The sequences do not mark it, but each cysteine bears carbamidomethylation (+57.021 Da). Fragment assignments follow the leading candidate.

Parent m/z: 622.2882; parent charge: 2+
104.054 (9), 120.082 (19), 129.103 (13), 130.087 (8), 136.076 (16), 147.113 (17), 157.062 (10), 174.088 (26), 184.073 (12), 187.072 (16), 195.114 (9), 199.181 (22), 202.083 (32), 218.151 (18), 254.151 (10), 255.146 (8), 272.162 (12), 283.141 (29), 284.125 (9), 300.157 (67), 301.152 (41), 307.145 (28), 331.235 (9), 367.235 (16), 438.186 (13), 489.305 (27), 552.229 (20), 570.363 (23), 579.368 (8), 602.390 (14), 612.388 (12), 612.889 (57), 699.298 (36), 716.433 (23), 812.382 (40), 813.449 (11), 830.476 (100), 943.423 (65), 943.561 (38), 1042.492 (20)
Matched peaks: 147.113 [y1 +K] | 307.145 [y2 +C] | 438.186 [y3 +M] | 552.229 [y4 +N] | 699.298 [y5 +F] | 812.382 [y6 +L] | 943.423 [y7 +M] | 1042.492 [y8 +V] | 202.083 [b2 +NS] | 301.152 [b3 +V] | 129.103 [y1-H2O] | 130.087 [y1-NH3] | 184.073 [b2-H2O] | 283.141 [b3-H2O] | 284.125 [b3-NH3] | 174.088 [a2] | 104.054 [imm. M] | 120.082 [imm. F]
Assignment: NSVMLFNMCK
Reliability: almost certain
Lower-ranked matches: nothing close
Error: +4.8 ppm | Share of listed intensity explained: 45% | Taxon: Bos taurus | Observed mass: 1242.562 Da | Order not fixed by the main ion series: N1-S2

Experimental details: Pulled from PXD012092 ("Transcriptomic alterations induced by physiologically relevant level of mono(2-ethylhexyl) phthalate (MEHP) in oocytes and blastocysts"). Species sampled: Bos taurus. Experimental condition: material: in vitro matured oocytes (pool of 200). The sample was digested using trypsin. Tandem mass spectra were obtained on Q Exactive.